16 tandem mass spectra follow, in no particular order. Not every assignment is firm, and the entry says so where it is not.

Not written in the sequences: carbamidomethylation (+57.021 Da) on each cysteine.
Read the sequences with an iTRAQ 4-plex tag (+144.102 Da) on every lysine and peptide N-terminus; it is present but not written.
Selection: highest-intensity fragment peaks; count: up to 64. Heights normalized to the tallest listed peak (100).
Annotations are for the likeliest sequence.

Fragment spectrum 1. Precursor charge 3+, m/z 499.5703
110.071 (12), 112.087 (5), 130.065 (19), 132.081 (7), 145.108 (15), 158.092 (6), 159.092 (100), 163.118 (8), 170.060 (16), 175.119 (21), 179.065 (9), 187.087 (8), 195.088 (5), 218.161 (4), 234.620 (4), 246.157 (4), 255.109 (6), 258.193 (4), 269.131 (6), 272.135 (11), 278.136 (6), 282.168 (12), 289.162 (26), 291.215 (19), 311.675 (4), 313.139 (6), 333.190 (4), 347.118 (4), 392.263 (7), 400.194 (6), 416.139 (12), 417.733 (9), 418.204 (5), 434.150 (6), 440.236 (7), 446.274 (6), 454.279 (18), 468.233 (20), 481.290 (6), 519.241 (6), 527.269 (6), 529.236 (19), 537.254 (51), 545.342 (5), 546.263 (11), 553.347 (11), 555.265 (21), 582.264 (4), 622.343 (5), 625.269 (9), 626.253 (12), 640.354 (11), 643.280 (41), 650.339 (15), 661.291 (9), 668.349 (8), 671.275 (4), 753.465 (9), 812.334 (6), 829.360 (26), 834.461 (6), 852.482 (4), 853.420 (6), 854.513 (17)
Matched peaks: {"175.119": "y1", "289.162": "y2", "418.204": "y3", "546.263": "y4", "643.280": "y5", "829.360": "y6", "282.168": "b1", "468.233": "b3", "234.620": "b3(2+)", "555.265": "b4", "278.136": "b4(2+)", "668.349": "b5", "158.092": "y1-NH3", "272.135": "y2-NH3", "400.194": "y3-H2O", "529.236": "y4-NH3", "625.269": "y5-H2O", "626.253": "y5-NH3", "313.139": "y5-H2O(2+)", "812.334": "y6-NH3", "537.254": "b4-H2O", "269.131": "b4-H2O(2+)", "650.339": "b5-H2O", "440.236": "a3", "527.269": "a4", "640.354": "a5", "110.071": "immonium H", "112.087": "immonium R-NH3", "159.092": "immonium W", "145.108": "whole tag"}
Candidate peptides: {"HGESLWN[Ammonia-loss]QENR": 0.70}

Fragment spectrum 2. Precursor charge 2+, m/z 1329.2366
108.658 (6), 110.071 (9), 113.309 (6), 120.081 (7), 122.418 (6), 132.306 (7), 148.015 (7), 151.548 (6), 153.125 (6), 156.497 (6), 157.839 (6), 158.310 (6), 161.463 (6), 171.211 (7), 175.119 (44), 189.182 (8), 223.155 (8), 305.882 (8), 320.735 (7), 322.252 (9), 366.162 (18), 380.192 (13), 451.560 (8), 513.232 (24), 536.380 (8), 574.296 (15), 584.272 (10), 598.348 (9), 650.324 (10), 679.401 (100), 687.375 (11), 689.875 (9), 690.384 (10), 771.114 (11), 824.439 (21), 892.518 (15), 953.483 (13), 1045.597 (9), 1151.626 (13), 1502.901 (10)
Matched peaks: {"175.119": "y1", "574.296": "y5", "687.375": "y6", "824.439": "y7", "953.483": "y8", "679.401": "b3", "892.518": "b5", "1151.626": "b8", "689.875": "b10(2+)", "536.380": "a2", "380.192": "internal IEH", "110.071": "immonium H", "120.081": "immonium F"}
Candidate peptides: {"KFDVNTSAVQVLIEHIGNLDR at M+1": 0.90}

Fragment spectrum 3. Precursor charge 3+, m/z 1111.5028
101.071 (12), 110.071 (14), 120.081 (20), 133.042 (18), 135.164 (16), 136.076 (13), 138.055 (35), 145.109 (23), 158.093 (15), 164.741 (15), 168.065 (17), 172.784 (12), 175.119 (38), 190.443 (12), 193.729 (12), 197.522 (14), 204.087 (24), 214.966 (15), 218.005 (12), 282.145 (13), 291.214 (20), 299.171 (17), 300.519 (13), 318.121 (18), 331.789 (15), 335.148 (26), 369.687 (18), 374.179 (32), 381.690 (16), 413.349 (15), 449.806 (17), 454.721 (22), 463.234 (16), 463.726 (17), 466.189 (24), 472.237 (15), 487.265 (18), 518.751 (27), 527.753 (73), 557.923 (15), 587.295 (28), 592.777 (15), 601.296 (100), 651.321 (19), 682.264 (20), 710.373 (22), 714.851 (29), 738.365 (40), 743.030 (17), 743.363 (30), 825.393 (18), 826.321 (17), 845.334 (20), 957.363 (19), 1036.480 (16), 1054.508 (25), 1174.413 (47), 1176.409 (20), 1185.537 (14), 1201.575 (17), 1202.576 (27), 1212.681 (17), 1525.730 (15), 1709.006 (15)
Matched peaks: {"175.119": "y1", "335.148": "y2", "466.189": "y3", "682.264": "y5", "826.321": "y7", "957.363": "y8", "1174.413": "y10", "374.179": "b2", "487.265": "b3", "601.296": "b4", "738.365": "b5", "369.687": "b5(2+)", "825.393": "b6", "463.726": "b7(2+)", "1054.508": "b8", "527.753": "b8(2+)", "1201.575": "b9", "714.851": "b11(2+)", "743.363": "b12(2+)", "158.093": "y1-NH3", "318.121": "y2-NH3", "454.721": "b7-H2O(2+)", "1036.480": "b8-H2O", "518.751": "b8-H2O(2+)", "592.777": "b9-NH3(2+)", "710.373": "a5", "299.171": "internal QGL", "101.071": "immonium Q", "110.071": "immonium H", "120.081": "immonium F", "133.042": "immonium C(cam)", "145.109": "whole tag", "1202.576": "b9 isotope"}
Candidate peptides: {"NDLNHSTQFVQGLALCTLGCMGSSEMCR at M+2": 0.99}

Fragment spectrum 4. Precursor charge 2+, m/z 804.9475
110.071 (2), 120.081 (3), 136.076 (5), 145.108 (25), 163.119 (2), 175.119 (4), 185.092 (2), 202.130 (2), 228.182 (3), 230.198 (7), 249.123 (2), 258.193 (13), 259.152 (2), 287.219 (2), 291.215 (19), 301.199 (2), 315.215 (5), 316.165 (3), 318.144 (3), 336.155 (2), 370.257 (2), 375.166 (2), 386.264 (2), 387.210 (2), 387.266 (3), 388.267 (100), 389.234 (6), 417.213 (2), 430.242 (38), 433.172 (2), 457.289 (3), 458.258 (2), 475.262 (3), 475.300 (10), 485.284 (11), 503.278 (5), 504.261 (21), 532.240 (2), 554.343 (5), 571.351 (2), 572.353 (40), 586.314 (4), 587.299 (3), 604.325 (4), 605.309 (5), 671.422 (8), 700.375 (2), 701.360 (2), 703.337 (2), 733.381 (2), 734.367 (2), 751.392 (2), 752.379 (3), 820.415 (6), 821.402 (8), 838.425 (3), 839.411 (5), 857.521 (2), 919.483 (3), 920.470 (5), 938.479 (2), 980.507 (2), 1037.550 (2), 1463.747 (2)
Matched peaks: {"291.215": "y1", "388.267": "y2", "475.300": "y3", "572.353": "y4", "671.422": "y5", "857.521": "y7", "258.193": "b1", "389.234": "b2", "504.261": "b3", "605.309": "b4", "752.379": "b5", "839.411": "b6", "938.479": "b7", "1037.550": "b8", "370.257": "y2-H2O", "457.289": "y3-H2O", "554.343": "y4-H2O", "587.299": "b4-H2O", "734.367": "b5-H2O", "821.402": "b6-H2O", "920.470": "b7-H2O", "230.198": "a1", "185.092": "internal PS", "249.123": "internal TF", "318.144": "internal TFS-H2O", "336.155": "internal TFS", "120.081": "immonium F", "145.108": "whole tag"}
Candidate peptides: {"IMN[Deamidated]TFSVVPSPK": 0.95}

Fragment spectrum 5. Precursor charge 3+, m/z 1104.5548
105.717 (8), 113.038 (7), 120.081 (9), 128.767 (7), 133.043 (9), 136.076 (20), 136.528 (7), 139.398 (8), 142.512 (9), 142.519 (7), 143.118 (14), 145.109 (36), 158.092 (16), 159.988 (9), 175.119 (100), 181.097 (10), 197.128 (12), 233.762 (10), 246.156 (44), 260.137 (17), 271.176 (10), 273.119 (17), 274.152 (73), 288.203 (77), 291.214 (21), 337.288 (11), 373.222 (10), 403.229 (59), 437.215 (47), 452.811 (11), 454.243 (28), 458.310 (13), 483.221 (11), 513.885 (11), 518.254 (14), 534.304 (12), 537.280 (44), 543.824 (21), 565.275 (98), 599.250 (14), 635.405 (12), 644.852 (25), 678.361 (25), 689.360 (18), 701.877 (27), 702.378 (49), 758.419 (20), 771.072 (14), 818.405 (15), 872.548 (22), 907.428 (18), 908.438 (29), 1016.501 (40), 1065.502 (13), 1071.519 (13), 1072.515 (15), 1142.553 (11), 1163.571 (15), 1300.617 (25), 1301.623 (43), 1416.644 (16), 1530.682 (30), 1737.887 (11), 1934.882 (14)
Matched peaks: {"175.119": "y1", "288.203": "y2", "403.229": "y3", "689.360": "y7", "818.405": "y8", "1016.501": "y10", "1163.571": "y11", "260.137": "b1", "373.222": "b2", "872.548": "b5", "543.824": "b7(2+)", "644.852": "b9(2+)", "701.877": "b10(2+)", "758.419": "b11(2+)", "158.092": "y1-NH3", "271.176": "y2-NH3", "458.310": "a3", "120.081": "immonium F", "133.043": "immonium C(cam)", "145.109": "whole tag", "702.378": "b10(2+) isotope"}
Candidate peptides: {"DLLNKVDSDNLCTEEIFPTEGAGTDLR at M+1": 0.99}

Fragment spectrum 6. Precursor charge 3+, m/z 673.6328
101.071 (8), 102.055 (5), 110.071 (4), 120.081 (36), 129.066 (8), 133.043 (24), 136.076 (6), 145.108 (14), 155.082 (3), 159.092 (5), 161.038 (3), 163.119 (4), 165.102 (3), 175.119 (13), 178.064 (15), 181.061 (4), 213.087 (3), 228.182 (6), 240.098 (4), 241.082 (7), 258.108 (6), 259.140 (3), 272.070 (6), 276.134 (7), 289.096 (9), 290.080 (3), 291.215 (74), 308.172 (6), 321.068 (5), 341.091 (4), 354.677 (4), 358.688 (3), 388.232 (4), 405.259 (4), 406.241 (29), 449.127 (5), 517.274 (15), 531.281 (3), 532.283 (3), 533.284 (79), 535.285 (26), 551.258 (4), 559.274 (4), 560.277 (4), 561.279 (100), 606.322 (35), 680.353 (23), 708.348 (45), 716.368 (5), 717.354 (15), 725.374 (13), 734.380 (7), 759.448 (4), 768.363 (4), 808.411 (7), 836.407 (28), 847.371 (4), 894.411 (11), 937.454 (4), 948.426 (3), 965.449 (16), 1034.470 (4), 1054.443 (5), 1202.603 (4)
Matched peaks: {"291.215": "y1", "406.241": "y2", "535.285": "y3", "606.322": "y4", "734.380": "y5", "894.411": "y6", "1054.443": "y7", "308.172": "b1", "561.279": "b4", "708.348": "b5", "836.407": "b6", "965.449": "b7", "388.232": "y2-H2O", "517.274": "y3-H2O", "259.140": "y3-H2O(2+)", "716.368": "y5-H2O", "717.354": "y5-NH3", "358.688": "y5-H2O(2+)", "948.426": "b7-NH3", "533.284": "a4", "680.353": "a5", "808.411": "a6", "937.454": "a7", "240.098": "internal QE-H2O", "258.108": "internal QE", "272.070": "internal EC-H2O", "276.134": "internal FQ", "289.096": "internal CQ", "290.080": "internal EC", "321.068": "internal CC", "449.127": "internal CCQ", "101.071": "immonium Q", "102.055": "immonium E", "120.081": "immonium F", "133.043": "immonium C(cam)", "136.076": "immonium Y", "145.108": "whole tag"}
Candidate peptides: {"YN[Ammonia-loss]GVFQECCQAEDK": 0.70}

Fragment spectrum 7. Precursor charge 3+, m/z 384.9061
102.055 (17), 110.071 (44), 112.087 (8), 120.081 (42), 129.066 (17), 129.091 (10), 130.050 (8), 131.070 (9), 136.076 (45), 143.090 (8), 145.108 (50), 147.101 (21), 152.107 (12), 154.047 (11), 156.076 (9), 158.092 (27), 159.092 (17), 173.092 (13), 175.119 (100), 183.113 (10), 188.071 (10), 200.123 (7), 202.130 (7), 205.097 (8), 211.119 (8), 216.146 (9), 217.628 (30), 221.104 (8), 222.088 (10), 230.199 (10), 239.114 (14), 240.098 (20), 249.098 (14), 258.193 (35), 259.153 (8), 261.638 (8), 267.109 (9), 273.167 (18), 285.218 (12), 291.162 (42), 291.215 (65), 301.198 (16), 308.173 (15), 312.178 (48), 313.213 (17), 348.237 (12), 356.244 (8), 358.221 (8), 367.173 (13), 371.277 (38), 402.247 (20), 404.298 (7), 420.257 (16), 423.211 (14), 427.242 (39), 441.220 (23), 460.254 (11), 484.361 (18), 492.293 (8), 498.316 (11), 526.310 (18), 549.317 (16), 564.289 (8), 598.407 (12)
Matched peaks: {"175.119": "y1", "312.178": "y2", "441.220": "y3", "258.193": "b1", "371.277": "b2", "484.361": "b3", "598.407": "b4", "158.092": "y1-NH3", "423.211": "y3-H2O", "230.199": "a1", "102.055": "immonium E", "110.071": "immonium H", "112.087": "immonium R-NH3", "145.108": "whole tag"}
Candidate peptides: {"ILLNIEHR at M+1": 0.99}

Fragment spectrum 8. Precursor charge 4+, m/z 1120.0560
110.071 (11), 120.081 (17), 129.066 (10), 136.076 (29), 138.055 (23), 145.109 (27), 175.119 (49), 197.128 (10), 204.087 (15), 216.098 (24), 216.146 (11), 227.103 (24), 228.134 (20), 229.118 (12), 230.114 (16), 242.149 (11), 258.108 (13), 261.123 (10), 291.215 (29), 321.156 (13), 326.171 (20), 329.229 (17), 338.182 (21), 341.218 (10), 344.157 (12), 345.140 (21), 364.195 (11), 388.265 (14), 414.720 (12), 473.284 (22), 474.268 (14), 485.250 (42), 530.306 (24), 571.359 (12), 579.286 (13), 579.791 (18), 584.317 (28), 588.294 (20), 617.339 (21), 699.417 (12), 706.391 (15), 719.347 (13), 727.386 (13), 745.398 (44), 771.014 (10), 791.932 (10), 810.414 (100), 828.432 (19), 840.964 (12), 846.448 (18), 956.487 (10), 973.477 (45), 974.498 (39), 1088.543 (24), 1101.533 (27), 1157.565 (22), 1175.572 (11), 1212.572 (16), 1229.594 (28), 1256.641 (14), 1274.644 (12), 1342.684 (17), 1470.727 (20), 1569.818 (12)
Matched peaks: {"175.119": "y1", "338.182": "y2", "485.250": "y3", "584.317": "y4", "810.414": "y6", "973.477": "y7", "1101.533": "y8", "1229.594": "y9", "1342.684": "y10", "1470.727": "y11", "1569.818": "y12", "473.284": "b3", "530.306": "b4", "617.339": "b5", "745.398": "b6", "846.448": "b7", "974.498": "b8", "1088.543": "b9", "1175.572": "b10", "1274.644": "b11", "321.156": "y2-NH3", "1212.572": "y9-NH3", "727.386": "b6-H2O", "828.432": "b7-H2O", "956.487": "b8-H2O", "1157.565": "b10-H2O", "1256.641": "b11-H2O", "216.098": "internal SQ", "227.103": "internal PE", "228.134": "internal QV", "229.118": "internal DL", "230.114": "internal QT", "242.149": "internal LQ", "258.108": "internal QE", "261.123": "internal YP", "326.171": "internal PEV", "341.218": "internal LQV", "344.157": "internal TQN", "345.140": "internal SQE", "120.081": "immonium F", "136.076": "immonium Y", "145.109": "whole tag"}
Candidate peptides: {"ISQGSQTQNSVSQEMASSDLQVLNTQVQIQQYPEVFYR at M+2": 0.90}

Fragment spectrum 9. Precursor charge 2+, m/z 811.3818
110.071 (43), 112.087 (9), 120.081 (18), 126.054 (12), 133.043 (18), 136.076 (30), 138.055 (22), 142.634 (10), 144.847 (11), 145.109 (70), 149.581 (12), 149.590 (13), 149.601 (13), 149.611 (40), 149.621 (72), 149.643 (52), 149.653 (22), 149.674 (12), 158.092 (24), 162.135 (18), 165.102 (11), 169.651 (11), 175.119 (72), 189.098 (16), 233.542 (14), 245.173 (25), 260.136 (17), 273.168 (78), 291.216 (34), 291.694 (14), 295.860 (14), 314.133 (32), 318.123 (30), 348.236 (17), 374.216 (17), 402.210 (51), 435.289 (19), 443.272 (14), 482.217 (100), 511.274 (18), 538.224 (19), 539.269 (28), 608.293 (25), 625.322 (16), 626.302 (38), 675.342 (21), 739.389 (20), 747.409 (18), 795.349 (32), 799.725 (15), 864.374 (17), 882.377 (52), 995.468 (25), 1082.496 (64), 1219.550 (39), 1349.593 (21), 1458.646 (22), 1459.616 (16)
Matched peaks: {"175.119": "y1", "482.217": "y3", "795.349": "y6", "882.377": "y7", "995.468": "y8", "1082.496": "y9", "1219.550": "y10", "273.168": "b1", "402.210": "b2", "539.269": "b3", "626.302": "b4", "739.389": "b5", "158.092": "y1-NH3", "318.123": "y2-NH3", "864.374": "y7-H2O", "608.293": "b4-H2O", "245.173": "a1", "374.216": "a2", "511.274": "a3", "314.133": "internal PTD", "110.071": "immonium H", "112.087": "immonium R-NH3", "120.081": "immonium F", "133.043": "immonium C(cam)", "145.109": "whole tag"}
Candidate peptides: {"QEHSISPTDFCR at M+1": 0.99}

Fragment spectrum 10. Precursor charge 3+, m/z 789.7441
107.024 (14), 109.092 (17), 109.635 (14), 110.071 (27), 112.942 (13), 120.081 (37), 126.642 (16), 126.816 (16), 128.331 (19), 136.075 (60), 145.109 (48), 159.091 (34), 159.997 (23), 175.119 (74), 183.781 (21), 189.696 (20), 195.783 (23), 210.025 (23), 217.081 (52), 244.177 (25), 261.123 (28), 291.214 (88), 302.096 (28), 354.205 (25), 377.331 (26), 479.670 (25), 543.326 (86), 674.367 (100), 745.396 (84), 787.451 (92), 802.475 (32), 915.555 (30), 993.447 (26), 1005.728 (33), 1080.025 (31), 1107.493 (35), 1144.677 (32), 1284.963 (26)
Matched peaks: {"175.119": "y1", "993.447": "y8", "1107.493": "y9", "244.177": "b1", "543.326": "b4", "674.367": "b5", "787.451": "b6", "110.071": "immonium H", "136.075": "immonium Y", "145.109": "whole tag"}
Candidate peptides: {"VLDAMLPYLVNYYGNPHSR at M+1": 0.90}

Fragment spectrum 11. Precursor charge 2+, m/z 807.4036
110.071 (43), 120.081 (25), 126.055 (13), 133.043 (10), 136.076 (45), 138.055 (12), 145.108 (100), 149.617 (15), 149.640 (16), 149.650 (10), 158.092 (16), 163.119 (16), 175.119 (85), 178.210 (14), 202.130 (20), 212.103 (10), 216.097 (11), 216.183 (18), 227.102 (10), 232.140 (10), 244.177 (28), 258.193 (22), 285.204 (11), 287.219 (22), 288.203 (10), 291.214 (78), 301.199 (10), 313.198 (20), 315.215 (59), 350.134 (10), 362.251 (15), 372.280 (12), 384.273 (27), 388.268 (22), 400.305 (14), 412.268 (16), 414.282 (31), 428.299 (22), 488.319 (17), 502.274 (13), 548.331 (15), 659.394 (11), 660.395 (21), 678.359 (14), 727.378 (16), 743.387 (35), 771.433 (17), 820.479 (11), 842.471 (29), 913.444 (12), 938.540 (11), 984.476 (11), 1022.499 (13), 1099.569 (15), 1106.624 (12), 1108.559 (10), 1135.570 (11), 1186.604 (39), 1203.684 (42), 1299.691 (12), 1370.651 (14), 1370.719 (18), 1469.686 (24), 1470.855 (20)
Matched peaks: {"175.119": "y1", "727.378": "y5", "913.444": "y7", "984.476": "y8", "244.177": "b1", "301.199": "b2", "502.274": "b4", "158.092": "y1-NH3", "216.183": "a1", "350.134": "internal GEY", "120.081": "immonium F", "136.076": "immonium Y", "145.108": "whole tag"}
Candidate peptides: {"VGSNQAGEYIFER": 0.99}

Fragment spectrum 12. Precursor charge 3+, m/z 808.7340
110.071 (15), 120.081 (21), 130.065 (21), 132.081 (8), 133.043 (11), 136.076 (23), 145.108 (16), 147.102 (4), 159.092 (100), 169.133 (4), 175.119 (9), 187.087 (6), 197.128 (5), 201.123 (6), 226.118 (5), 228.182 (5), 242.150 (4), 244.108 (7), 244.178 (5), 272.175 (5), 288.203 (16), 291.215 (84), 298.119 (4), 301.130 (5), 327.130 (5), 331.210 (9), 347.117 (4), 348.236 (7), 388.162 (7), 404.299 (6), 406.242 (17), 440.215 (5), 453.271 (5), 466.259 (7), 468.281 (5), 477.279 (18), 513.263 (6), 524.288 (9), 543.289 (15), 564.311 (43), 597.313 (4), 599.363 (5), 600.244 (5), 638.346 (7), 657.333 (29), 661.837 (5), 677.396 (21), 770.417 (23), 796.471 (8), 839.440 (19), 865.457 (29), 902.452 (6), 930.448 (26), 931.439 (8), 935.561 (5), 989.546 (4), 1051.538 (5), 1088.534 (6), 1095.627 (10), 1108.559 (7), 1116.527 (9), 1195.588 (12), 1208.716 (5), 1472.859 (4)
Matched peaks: {"291.215": "y1", "406.242": "y2", "477.279": "y3", "564.311": "y4", "677.396": "y5", "865.457": "y7", "1051.538": "y8", "1108.559": "y9", "1195.588": "y10", "244.178": "b1", "331.210": "b2", "543.289": "b4", "657.333": "b5", "770.417": "b6", "930.448": "b7", "1116.527": "b8", "902.452": "a7", "1088.534": "a8", "201.123": "internal IS", "244.108": "internal GW", "301.130": "internal GWG", "327.130": "internal PN[Deamidated]N", "347.117": "internal CW", "388.162": "internal NLC", "440.215": "internal PN[Deamidated]NL", "600.244": "internal PN[Deamidated]NLC", "133.043": "immonium C(cam)", "159.092": "immonium W", "145.108": "whole tag"}
Candidate peptides: {"VSPN[Deamidated]NLCWISGWGMLSADK": 0.95}

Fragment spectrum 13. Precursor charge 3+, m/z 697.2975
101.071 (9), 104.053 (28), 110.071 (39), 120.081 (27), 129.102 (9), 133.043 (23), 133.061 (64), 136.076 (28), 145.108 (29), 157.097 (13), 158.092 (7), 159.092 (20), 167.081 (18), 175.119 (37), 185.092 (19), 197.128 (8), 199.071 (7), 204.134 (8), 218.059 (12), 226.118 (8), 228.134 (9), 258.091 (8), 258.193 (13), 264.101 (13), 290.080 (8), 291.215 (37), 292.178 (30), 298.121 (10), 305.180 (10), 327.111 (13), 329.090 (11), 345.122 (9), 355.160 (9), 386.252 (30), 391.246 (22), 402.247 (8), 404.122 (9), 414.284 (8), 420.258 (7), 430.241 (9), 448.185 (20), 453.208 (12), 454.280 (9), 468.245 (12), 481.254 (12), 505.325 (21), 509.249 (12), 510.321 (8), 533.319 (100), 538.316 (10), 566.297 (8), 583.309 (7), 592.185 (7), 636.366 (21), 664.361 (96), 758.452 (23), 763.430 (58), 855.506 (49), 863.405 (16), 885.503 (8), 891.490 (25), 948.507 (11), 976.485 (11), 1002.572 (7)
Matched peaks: {"133.061": "y1", "264.101": "y2", "448.185": "y4", "258.193": "b1", "386.252": "b2", "533.319": "b3", "664.361": "b4", "763.430": "b5", "891.490": "b6", "948.507": "b7", "505.325": "a3", "636.366": "a4", "157.097": "internal PS-CO", "167.081": "internal PS-H2O", "185.092": "internal PS", "218.059": "internal GC", "228.134": "internal VQ", "258.091": "internal CP", "290.080": "internal CE", "327.111": "internal CPS-H2O", "345.122": "internal CPS", "404.122": "internal CEN", "101.071": "immonium Q", "104.053": "immonium M", "120.081": "immonium F", "133.043": "immonium C(cam)", "145.108": "whole tag"}
Candidate peptides: {"LQFMVQGCENMCPSMN": 0.99}

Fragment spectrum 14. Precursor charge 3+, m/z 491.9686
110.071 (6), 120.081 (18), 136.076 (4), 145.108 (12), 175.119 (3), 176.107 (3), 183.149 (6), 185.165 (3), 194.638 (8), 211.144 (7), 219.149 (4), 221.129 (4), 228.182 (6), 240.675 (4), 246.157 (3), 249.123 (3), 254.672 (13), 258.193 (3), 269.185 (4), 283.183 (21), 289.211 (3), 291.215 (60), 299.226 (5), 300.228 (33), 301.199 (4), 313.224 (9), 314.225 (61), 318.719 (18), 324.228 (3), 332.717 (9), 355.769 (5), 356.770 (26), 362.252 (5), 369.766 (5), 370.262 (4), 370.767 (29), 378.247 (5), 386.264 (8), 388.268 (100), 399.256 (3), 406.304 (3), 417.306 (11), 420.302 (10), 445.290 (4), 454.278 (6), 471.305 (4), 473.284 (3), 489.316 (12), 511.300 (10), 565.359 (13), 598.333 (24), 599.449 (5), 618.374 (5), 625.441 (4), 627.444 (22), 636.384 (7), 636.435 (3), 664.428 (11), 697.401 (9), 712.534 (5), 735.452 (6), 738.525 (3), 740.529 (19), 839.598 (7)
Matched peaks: {"291.215": "y1", "454.278": "y2", "511.300": "y3", "598.333": "y4", "697.401": "y5", "258.193": "b1", "254.672": "b3(2+)", "565.359": "b4", "283.183": "b4(2+)", "664.428": "b5", "332.717": "b5(2+)", "636.435": "a5", "110.071": "immonium H", "136.076": "immonium Y", "145.108": "whole tag"}
Candidate peptides: {"ILHGVIVSGYK": 0.90}

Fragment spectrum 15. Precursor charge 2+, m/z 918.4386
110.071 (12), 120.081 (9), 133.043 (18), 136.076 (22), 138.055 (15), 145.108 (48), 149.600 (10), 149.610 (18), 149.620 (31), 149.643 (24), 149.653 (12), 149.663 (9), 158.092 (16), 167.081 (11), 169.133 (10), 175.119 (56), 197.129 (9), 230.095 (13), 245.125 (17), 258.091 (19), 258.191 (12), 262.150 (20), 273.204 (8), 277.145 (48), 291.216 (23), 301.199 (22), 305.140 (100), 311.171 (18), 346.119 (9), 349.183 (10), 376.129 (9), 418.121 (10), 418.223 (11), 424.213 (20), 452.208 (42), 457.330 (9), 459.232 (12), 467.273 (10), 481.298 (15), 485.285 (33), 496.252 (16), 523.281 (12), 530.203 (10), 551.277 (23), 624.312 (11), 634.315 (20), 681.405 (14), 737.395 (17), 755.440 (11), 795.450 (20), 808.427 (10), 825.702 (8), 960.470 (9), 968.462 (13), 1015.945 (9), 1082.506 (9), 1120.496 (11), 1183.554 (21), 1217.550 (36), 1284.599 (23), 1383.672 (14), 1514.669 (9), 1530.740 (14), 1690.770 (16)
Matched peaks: {"175.119": "y1", "262.150": "y2", "349.183": "y3", "496.252": "y4", "624.312": "y5", "737.395": "y6", "808.427": "y7", "968.462": "y8", "1082.506": "y9", "1183.554": "y10", "1284.599": "y11", "1383.672": "y12", "1530.740": "y13", "305.140": "b1", "452.208": "b2", "551.277": "b3", "158.092": "y1-NH3", "245.125": "y2-NH3", "634.315": "b4-H2O", "277.145": "a1", "424.213": "a2", "523.281": "a3", "346.119": "internal NCA", "376.129": "internal TNC", "120.081": "immonium F", "133.043": "immonium C(cam)", "145.108": "whole tag"}
Candidate peptides: {"CFVTTNCALQFSSR at M+1": 0.99}

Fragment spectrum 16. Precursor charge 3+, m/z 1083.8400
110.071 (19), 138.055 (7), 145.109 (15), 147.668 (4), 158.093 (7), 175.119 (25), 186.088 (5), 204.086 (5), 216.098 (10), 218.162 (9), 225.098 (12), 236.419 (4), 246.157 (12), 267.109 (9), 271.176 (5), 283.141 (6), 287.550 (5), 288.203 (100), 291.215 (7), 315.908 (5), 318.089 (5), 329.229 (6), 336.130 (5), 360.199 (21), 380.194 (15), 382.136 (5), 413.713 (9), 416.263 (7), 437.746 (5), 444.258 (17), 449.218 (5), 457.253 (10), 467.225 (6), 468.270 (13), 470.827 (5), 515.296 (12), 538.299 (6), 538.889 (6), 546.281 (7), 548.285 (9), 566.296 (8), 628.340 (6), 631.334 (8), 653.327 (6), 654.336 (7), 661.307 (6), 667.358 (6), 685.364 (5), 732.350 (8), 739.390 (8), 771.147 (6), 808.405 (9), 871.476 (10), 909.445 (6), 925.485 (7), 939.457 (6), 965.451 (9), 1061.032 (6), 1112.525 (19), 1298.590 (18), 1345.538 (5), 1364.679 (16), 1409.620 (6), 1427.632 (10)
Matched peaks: {"175.119": "y1", "288.203": "y2", "965.451": "y8", "1112.525": "y9", "1298.590": "y11", "1427.632": "y12", "246.157": "b1", "360.199": "b2", "457.253": "b3", "739.390": "b6", "925.485": "b8", "158.093": "y1-NH3", "271.176": "y2-NH3", "1409.620": "y12-H2O", "808.405": "b7-H2O", "218.162": "a1", "186.088": "internal GQ", "216.098": "internal QS", "225.098": "internal SH", "267.109": "internal HE", "283.141": "internal PGQ", "380.194": "internal PPGQ", "467.225": "internal PPGQS", "566.296": "internal PPGQSV", "110.071": "immonium H", "145.109": "whole tag"}
Candidate peptides: {"TNPPGQSVSANTVAESHEGEFGCTLMDLR at M+1": 0.85}

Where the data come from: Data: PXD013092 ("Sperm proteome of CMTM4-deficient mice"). This one is from Mus musculus. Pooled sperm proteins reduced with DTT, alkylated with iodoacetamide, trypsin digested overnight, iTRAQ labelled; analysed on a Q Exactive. Conditions of this sample: material: sperm; itraq mix: Cmtm4 knockout and wild type. Proteins were subjected to digestion with trypsin. Mass spectrometer used: Q Exactive.